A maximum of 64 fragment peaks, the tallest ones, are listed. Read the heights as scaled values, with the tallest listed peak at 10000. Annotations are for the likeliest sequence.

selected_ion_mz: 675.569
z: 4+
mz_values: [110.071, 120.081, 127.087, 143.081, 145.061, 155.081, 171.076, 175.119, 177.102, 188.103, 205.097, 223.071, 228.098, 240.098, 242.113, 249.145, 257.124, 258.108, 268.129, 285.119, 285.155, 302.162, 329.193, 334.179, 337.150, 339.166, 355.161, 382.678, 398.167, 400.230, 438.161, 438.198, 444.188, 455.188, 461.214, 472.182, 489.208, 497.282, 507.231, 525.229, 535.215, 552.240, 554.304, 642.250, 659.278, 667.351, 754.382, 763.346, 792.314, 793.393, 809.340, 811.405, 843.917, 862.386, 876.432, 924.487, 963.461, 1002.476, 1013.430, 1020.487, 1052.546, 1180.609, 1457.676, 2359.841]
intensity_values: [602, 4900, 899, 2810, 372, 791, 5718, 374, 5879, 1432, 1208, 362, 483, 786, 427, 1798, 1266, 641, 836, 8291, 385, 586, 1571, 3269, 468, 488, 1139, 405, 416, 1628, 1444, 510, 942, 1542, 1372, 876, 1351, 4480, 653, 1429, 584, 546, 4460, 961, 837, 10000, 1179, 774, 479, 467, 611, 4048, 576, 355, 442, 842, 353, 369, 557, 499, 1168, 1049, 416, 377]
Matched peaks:
667.351 → y7
285.119 → int. P[Oxidation]GN
177.102 → a2
171.076 → int. P[Oxidation]G
120.081 → imm(F)
497.282 → y5
554.304 → y6
811.405 → y9
334.179 → y7^2+
143.081 → int. AA
249.145 → y5^2+
400.230 → y4
329.193 → y3
455.188 → int. P[Oxidation]GNP[Oxidation]G
525.229 → int. P[Oxidation]GPP[Oxidation]GS
461.214 → a5
489.208 → b5
257.124 → int. QGA
205.097 → b2
754.382 → y8
1052.546 → y12
355.161 → int. PP[Oxidation]GS
1180.609 → y13
642.250 → b7-17
127.087 → int. GP-28
472.182 → b5-17
924.487 → y10
659.278 → b7
268.129 → int. P[Oxidation]GP
155.081 → int. GP
240.098 → int. P[Oxidation]GS-18
507.231 → int. P[Oxidation]GAAGH
258.108 → int. P[Oxidation]GS
110.071 → imm(H)
843.917 → y19^2+
1013.430 → b11
552.240 → int. P[Oxidation]GNP[Oxidation]GP
438.198 → int. P[Oxidation]GPP[Oxidation]G
339.166 → int. P[Oxidation]GPA
228.098 → int. NP[Oxidation]
793.393 → y9-18
242.113 → int. P[Oxidation]GA
398.167 → int. P[Oxidation]GNP[Oxidation]
175.119 → y1
145.061 → int. GS
963.461 → y22-18^2+
Match: GFP[Oxidation]GNP[Oxidation]GPP[Oxidation]GSP[Oxidation]GAAGHQGAIGSP[Oxidation]GPAGPR, 0.70

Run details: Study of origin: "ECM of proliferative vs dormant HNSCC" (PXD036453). The study covers Homo sapiens and Mus musculus. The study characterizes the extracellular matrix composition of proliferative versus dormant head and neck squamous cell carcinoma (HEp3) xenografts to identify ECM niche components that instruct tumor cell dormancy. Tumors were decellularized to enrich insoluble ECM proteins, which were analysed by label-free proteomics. Conditions of this sample: strain: HEp3; material: tumor xenograft; health: head and neck squamous cell carcinoma; tumor state: proliferative; extract: decellularized ECM-enriched insoluble fraction. Proteins were cut into peptides with trypsin. The instrument was LTQ Orbitrap Velos.